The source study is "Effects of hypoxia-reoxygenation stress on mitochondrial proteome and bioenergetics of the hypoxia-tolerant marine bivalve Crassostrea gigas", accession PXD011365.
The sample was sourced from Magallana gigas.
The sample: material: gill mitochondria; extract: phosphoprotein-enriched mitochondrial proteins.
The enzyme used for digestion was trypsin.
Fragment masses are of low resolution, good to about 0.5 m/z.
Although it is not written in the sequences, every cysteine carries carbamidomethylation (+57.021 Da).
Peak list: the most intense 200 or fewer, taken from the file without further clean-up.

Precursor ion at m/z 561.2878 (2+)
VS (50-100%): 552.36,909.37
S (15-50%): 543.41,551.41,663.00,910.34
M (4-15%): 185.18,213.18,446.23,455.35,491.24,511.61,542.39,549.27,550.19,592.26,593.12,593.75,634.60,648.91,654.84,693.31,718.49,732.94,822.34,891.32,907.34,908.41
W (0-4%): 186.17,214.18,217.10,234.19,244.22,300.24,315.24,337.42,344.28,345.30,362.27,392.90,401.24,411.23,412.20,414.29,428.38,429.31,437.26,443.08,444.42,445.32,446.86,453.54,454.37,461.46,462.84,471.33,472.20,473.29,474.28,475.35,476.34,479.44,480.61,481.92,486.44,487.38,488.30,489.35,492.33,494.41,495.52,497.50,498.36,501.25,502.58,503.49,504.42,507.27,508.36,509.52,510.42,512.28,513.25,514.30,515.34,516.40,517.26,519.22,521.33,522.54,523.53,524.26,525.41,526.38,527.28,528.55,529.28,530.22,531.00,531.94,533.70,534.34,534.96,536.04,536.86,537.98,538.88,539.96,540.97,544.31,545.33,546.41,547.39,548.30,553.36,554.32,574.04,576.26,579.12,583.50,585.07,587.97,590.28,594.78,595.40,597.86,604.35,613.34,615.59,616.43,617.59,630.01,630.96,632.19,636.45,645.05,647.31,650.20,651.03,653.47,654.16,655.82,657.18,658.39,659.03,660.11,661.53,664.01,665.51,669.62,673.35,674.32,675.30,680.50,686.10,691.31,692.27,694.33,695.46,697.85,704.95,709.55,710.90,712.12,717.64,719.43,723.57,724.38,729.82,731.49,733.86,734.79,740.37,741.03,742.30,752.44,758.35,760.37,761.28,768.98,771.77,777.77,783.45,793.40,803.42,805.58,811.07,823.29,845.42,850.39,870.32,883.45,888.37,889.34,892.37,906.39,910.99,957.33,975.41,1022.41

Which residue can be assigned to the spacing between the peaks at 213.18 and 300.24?
The peaks are 87.06 apart, matching serine (S) with residue mass 87.03.

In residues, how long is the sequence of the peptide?
10 amino acid residues.

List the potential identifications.
- VLSETTEQSK, probability 0.99

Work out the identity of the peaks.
[(552.36, "precursor-H2O++"), (909.37, "y8"), (910.34, "y8 isotope"), (213.18, "b2"), (693.31, "y6"), (185.18, "a2"), (446.23, "y8-H2O++"), (592.26, "y5"), (822.34, "y7"), (491.24, "y4"), (530.22, "b5"), (694.33, "y6 isotope"), (429.31, "b4"), (411.23, "b4-H2O"), (888.37, "b8"), (512.28, "b5-H2O"), (362.27, "y3"), (1022.41, "y9"), (300.24, "b3"), (889.34, "b8 isotope"), (492.33, "y4 isotope"), (823.29, "y7 isotope"), (412.20, "b4-H2O isotope")]

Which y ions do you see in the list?
y3, y4, y5, y6, y7, y8 and y9.

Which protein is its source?
Centromere protein J (CGI_10028831, K1RMM6), residues 272 to 281 (other genes whose proteins hold it: 1).